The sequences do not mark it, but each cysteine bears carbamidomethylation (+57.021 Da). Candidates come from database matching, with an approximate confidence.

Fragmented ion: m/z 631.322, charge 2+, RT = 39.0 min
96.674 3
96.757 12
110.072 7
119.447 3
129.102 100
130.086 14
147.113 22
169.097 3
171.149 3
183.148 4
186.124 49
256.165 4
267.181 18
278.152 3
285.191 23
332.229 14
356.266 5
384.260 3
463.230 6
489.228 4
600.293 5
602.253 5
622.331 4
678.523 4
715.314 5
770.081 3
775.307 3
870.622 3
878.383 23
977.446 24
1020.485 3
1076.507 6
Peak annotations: 147.113 (y1 +K), 278.152 (y2 +M), 463.230 (y4 +GQ), 600.293 (y5 +H), 715.314 (y6 +D), 878.383 (y7 +Y), 977.446 (y8 +V), 489.228 (y8^2+), 1076.507 (y9 +V), 186.124 (b2 +GK), 285.191 (b3 +V), 384.260 (b4 +V), 129.102 (y1-H2O), 130.086 (y1-NH3), 169.097 (b2-NH3), 267.181 (b3-H2O), 356.266 (a4), 110.072 (imm. H)
Peptide: GKVVYDHGQMK, 0.99
PTMs: none
Theoretical neutral mass: 1260.6285 Da
Intensity explained: 83%
Backbone bonds with an ion: 8 of 10
Protein: dihydropyrimidinase (TRIADDRAFT_63495, B3RL36)
Observed mass: 1260.629 Da
Order taken from the database: G1-K2, G8-Q9

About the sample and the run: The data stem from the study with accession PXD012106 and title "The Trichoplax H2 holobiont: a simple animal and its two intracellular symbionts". Taxon: Trichoplax sp. H2. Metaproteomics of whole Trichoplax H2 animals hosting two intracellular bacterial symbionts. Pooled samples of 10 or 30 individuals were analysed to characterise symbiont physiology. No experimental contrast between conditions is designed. Conditions of this sample: material: whole animals. Proteolysis was carried out with trypsin. Acquisition details: instrument Q Exactive, fragmentation HCD.